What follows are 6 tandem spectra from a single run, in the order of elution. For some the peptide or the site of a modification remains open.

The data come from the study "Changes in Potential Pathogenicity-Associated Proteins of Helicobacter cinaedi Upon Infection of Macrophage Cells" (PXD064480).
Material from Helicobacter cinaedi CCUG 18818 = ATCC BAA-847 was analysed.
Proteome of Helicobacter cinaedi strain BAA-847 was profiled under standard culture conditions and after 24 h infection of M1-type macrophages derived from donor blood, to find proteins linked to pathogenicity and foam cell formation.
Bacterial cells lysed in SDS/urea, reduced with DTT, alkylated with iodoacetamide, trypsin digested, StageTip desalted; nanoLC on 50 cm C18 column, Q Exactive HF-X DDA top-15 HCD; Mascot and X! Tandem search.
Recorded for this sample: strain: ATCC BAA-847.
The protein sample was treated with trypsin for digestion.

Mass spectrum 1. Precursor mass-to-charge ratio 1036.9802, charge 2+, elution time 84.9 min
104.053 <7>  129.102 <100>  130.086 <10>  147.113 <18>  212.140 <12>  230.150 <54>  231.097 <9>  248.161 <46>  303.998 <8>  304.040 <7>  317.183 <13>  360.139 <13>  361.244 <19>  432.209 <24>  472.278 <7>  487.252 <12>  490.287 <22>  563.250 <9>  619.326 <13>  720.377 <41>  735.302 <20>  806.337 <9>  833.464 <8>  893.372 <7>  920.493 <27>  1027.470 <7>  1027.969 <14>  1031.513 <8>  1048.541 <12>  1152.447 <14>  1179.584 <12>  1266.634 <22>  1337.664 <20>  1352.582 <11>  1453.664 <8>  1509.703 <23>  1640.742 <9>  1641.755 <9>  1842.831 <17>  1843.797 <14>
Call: TKSDMGDASMQSITEEITK via the M+1 peak (99%)
Modifications: none
Elemental formula: C83H142N22O35S2
Peak annotations: {"129.102": "y1-18", "230.150": "b2", "248.161": "y2", "720.377": "y6", "920.493": "y8", "432.209": "b4", "1509.703": "y14", "490.287": "y4", "1266.634": "y11", "735.302": "b7", "1337.664": "y12", "361.244": "y3", "147.113": "y1", "1842.831": "y17", "1027.969": "p-17(2+)", "360.139": "int. TEE", "317.183": "b3", "619.326": "y5", "212.140": "b2-18", "1179.584": "y10", "1048.541": "y9", "1352.582": "b13", "130.086": "y1-17", "1641.755": "y15 iso1", "231.097": "int. TE", "806.337": "b8", "563.250": "b5", "1640.742": "y15", "1031.513": "y9-17", "833.464": "y7", "1027.470": "p-18(2+)", "104.053": "M immonium", "893.372": "b9", "472.278": "y4-18"}

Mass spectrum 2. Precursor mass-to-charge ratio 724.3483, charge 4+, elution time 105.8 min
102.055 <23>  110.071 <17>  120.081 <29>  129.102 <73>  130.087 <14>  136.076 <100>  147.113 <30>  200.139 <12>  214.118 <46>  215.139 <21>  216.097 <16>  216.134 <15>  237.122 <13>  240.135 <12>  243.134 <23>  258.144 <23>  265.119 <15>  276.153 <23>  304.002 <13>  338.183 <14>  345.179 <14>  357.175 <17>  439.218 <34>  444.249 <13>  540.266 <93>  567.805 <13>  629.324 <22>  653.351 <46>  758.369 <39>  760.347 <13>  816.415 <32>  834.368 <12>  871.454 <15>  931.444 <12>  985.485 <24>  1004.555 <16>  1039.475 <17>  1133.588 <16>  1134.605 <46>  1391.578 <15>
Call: SKEVNAELENLFKEEDSDYITYEK via the M+1 peak (99%)
Modifications: none
Elemental formula: C127H193N29O48
Peak annotations: {"136.076": "Y immonium", "540.266": "y4", "129.102": "y1-18", "653.351": "y5", "214.118": "int. VN", "758.369": "b7", "439.218": "y3", "816.415": "y6", "147.113": "y1", "120.081": "F immonium", "258.144": "y2-18", "102.055": "E immonium", "243.134": "int. EL", "276.153": "y2", "629.324": "b6", "215.139": "int. IT", "1039.475": "b18(2+)", "357.175": "int. LEN", "216.134": "b2", "1391.578": "y11", "265.119": "int. TY", "871.454": "b8", "345.179": "b3", "130.087": "y1-17", "444.249": "b4", "237.122": "int. TY-28", "760.347": "y12(2+)", "931.444": "y7"}

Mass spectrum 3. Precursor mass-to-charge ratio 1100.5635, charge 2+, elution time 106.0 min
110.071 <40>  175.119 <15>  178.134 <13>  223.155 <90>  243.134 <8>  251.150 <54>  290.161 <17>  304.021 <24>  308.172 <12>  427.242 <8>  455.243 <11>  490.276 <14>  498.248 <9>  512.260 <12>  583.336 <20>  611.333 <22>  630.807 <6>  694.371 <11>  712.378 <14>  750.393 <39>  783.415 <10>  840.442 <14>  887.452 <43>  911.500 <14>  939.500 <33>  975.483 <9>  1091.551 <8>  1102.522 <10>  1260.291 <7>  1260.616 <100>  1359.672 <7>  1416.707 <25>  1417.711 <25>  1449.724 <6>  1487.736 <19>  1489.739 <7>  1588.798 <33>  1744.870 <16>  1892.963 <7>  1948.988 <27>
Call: HIGFGVTAGVPFEHPYPFAR via the M+1 peak (99%)
Modifications: none
Elemental formula: C106H147N27O25
Peak annotations: {"1260.616": "y10", "223.155": "a2", "251.150": "b2", "887.452": "y7", "110.071": "H immonium", "750.393": "y6", "1588.798": "y14", "939.500": "b10", "1948.988": "y18", "1417.711": "y12 iso1", "1416.707": "y12", "611.333": "b6", "583.336": "a6", "1487.736": "y13", "290.161": "b3-18", "1744.870": "y16", "175.119": "y1", "840.442": "b9", "712.378": "b7", "490.276": "y4", "512.260": "b5", "308.172": "b3", "694.371": "b7-18", "455.243": "b4", "783.415": "b8", "427.242": "a4", "1091.551": "p-17(2+)", "1359.672": "y11", "1449.724": "b14", "630.807": "y10(2+)"}

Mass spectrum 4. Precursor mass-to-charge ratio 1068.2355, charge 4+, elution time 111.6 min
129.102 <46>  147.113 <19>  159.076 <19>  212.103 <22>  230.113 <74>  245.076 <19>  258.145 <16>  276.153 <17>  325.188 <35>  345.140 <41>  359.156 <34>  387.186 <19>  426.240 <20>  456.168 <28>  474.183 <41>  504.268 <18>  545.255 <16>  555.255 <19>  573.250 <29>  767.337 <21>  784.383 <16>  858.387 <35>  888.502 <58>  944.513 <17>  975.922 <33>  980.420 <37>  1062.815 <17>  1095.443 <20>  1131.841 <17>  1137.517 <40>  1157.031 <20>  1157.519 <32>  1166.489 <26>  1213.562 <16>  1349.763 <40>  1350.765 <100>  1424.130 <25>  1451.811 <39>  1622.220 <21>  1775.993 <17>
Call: TGADEVGLDPAGPNQSDAFISFKPKDEWEADSMEEVEEK via the M+2 peak (75%) / TGADEVGLDPAGPN[Deamidated]QSDAFISFKPKDEWEADSMEEVEEK via the M+1 peak (10%)
A deamidated peptide is hard to tell from a heavier isotope of the unmodified one.
Peak annotations (best match): {"230.113": "b3", "129.102": "y1-18", "474.183": "b5", "345.140": "b4", "1137.517": "y30(3+)", "980.420": "y8", "858.387": "b9", "975.922": "y16(2+)", "573.250": "b6", "456.168": "b5-18", "1166.489": "y10", "212.103": "b3-18", "1095.443": "y9", "1157.031": "y19(2+)", "245.076": "int. DE", "387.186": "y3-18", "159.076": "b2", "147.113": "y1", "504.268": "y4", "276.153": "y2", "545.255": "a6", "258.145": "y2-18", "1213.562": "y20(2+)"}

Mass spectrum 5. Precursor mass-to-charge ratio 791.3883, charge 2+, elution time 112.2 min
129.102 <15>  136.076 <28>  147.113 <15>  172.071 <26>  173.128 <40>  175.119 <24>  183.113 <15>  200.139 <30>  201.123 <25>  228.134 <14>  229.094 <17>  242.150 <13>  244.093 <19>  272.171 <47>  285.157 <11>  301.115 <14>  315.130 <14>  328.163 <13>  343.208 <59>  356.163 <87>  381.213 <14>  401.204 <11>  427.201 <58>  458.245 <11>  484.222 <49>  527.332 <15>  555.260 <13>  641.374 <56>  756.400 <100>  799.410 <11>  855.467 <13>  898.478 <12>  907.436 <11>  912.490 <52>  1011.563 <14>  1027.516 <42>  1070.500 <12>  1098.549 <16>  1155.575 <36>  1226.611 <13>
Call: not identified

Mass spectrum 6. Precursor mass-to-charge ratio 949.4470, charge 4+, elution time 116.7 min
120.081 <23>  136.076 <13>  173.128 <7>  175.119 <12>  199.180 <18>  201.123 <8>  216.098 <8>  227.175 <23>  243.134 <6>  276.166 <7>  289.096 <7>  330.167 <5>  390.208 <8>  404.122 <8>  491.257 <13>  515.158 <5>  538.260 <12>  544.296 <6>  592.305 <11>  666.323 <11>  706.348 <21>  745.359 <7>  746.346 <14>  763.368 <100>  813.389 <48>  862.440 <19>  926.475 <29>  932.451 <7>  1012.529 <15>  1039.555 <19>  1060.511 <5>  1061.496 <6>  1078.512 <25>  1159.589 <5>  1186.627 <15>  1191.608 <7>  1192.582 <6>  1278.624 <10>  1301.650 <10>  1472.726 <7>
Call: LLVGSLENADFSSQSLEC[Carbamidomethyl]QDSSFSLESVGNTTNTR via the M+2 peak (90%)
Modifications: carbamidomethylation on C18
Elemental formula: C157H250N44O63S
Peak annotations: {"763.368": "y7", "1078.512": "y10", "120.081": "F immonium", "227.175": "b2", "706.348": "y6", "862.440": "y8", "199.180": "a2", "1012.529": "b10", "746.346": "y7-17", "491.257": "y4", "175.119": "y1", "592.305": "y5", "1278.624": "y12", "201.123": "int. SL", "216.098": "int. SQ", "390.208": "y3", "404.122": "int. C[Carbamidomethyl]QD", "173.128": "int. SL-28", "289.096": "int. C[Carbamidomethyl]Q", "932.451": "y9-17", "745.359": "y7-18", "276.166": "y2", "243.134": "int. LE", "1061.496": "y10-17", "1060.511": "y10-18", "1159.589": "b11", "330.167": "int. SLE"}